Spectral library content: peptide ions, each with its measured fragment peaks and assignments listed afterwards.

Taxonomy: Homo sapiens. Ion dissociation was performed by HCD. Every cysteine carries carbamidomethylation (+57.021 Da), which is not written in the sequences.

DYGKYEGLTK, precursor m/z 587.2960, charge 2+
-----
    Masse 110.072, Int. 1
    Masse 119.050, Int. 2
    Masse 129.103, Int. 73 y1-18
    Masse 130.087, Int. 18 y1-17
    Masse 136.077, Int. 29 imm(Y)
    Masse 141.103, Int. 2
    Masse 146.061, Int. 5
    Masse 147.114, Int. 22 y1
    Masse 158.093, Int. 2
    Masse 167.119, Int. 1
    Masse 169.098, Int. 3
    Masse 171.114, Int. 1 internal-GL
    Masse 175.120, Int. 13
    Masse 185.129, Int. 1
    Masse 186.125, Int. 32 internal-GK
    Masse 187.072, Int. 1 internal-EG
    Masse 188.072, Int. 7
    Masse 191.082, Int. 6
    Masse 195.115, Int. 1
    Masse 201.125, Int. 1
    Masse 204.136, Int. 1
    Masse 206.082, Int. 3
    Masse 212.141, Int. 2
    Masse 213.124, Int. 1
    Masse 214.120, Int. 1
    Masse 215.138, Int. 1 internal-LT
    Masse 221.092, Int. 1 internal-YG
    Masse 223.329, Int. 1
    Masse 230.151, Int. 11 y2-18
    Masse 233.093, Int. 8
    Masse 234.078, Int. 3
    Masse 245.840, Int. 1
    Masse 248.162, Int. 31 y2
    Masse 251.104, Int. 100 a2
    Masse 257.164, Int. 1
    Masse 258.146, Int. 1
    Masse 262.156, Int. 1
    Masse 265.120, Int. 3 internal-YE-28
    Masse 272.162, Int. 2 internal-GLT
    Masse 279.099, Int. 14 b2
    Masse 285.194, Int. 2
    Masse 287.151, Int. 2
    Masse 293.115, Int. 6 internal-YE
    Masse 301.186, Int. 2
    Masse 313.190, Int. 2
    Masse 321.069, Int. 1
    Masse 328.727, Int. 1
    Masse 335.138, Int. 1
    Masse 336.122, Int. 2 b3
    Masse 349.189, Int. 3 internal-YGK
    Masse 350.137, Int. 10 internal-YEG
    Masse 359.176, Int. 1
    Masse 361.244, Int. 1 y3
    Masse 367.960, Int. 1
    Masse 383.195, Int. 2
    Masse 385.253, Int. 1
    Masse 411.228, Int. 2 y7-17(2+)
    Masse 418.268, Int. 27 y4
    Masse 419.740, Int. 8 y7(2+)
    Masse 435.226, Int. 6
    Masse 439.245, Int. 2 y8-18(2+)
    Masse 448.250, Int. 22 y8(2+)
    Masse 450.227, Int. 1
    Masse 463.219, Int. 6 internal-YEGL
    Masse 478.231, Int. 3 internal-GKYE
    Masse 512.252, Int. 2 internal-YGKY
    Masse 520.774, Int. 5 y9-18(2+)
    Masse 529.301, Int. 6 y5-18
    Masse 529.781, Int. 35 y9(2+)
    Masse 547.314, Int. 18 y5
    Masse 564.268, Int. 2
    Masse 569.356, Int. 2
    Masse 569.779, Int. 2
    Masse 571.304, Int. 22
    Masse 578.294, Int. 2 precursor-18(2+)
    Masse 578.788, Int. 5 precursor-17(2+)
    Masse 591.322, Int. 7
    Masse 609.272, Int. 3 b5-18
    Masse 620.343, Int. 2
    Masse 627.278, Int. 3 b5
    Masse 630.327, Int. 5
    Masse 641.291, Int. 2
    Masse 648.341, Int. 13
    Masse 674.359, Int. 2
    Masse 692.367, Int. 8 y6-18
    Masse 710.251, Int. 3
    Masse 710.375, Int. 74 y6
    Masse 731.381, Int. 5
    Masse 745.365, Int. 2
    Masse 749.389, Int. 7
    Masse 756.319, Int. 2 b6
    Masse 813.342, Int. 2 b7
    Masse 838.470, Int. 11 y7
    Masse 877.475, Int. 6 y8-18
    Masse 895.337, Int. 2
    Masse 895.494, Int. 52 y8
    Masse 898.429, Int. 2 a8
    Masse 912.451, Int. 2
    Masse 926.431, Int. 5 b8
    Masse 1205.596, Int. 2
-----
Confidence: 99%

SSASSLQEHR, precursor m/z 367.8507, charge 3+
-----
    Masse 118.973, Int. 4
    Masse 129.067, Int. 34
    Masse 131.082, Int. 16 internal-SA-28
    Masse 133.858, Int. 4
    Masse 142.939, Int. 6
    Masse 147.077, Int. 76 a2
    Masse 147.112, Int. 6
    Masse 149.046, Int. 8
    Masse 157.062, Int. 16 b2-18
    Masse 159.077, Int. 13 internal-SA
    Masse 164.920, Int. 9
    Masse 167.056, Int. 30
    Masse 173.130, Int. 13
    Masse 175.072, Int. 55 b2
    Masse 175.119, Int. 35 y1
    Masse 178.858, Int. 6
    Masse 182.960, Int. 9
    Masse 183.970, Int. 18
    Masse 228.099, Int. 36 b3-18
    Masse 238.270, Int. 6
    Masse 284.010, Int. 25
    Masse 299.063, Int. 39
    Masse 305.992, Int. 7
    Masse 312.021, Int. 7
    Masse 312.179, Int. 35 y2
    Masse 327.081, Int. 39
    Masse 341.687, Int. 17 y5(2+)
    Masse 346.171, Int. 7
    Masse 348.988, Int. 9
    Masse 376.699, Int. 12
    Masse 385.202, Int. 40 y6(2+)
    Masse 411.204, Int. 11
    Masse 419.714, Int. 8 y7-18(2+)
    Masse 427.743, Int. 9
    Masse 428.719, Int. 50 y7(2+)
    Masse 429.713, Int. 9
    Masse 441.222, Int. 47 y3
    Masse 464.238, Int. 41 y8(2+)
    Masse 494.735, Int. 9
    Masse 552.255, Int. 9 y4-17
    Masse 569.284, Int. 100 y4
    Masse 682.366, Int. 13 y5
    Masse 721.370, Int. 9
    Masse 769.401, Int. 15 y6
    Masse 856.448, Int. 17
-----
Confidence: 99%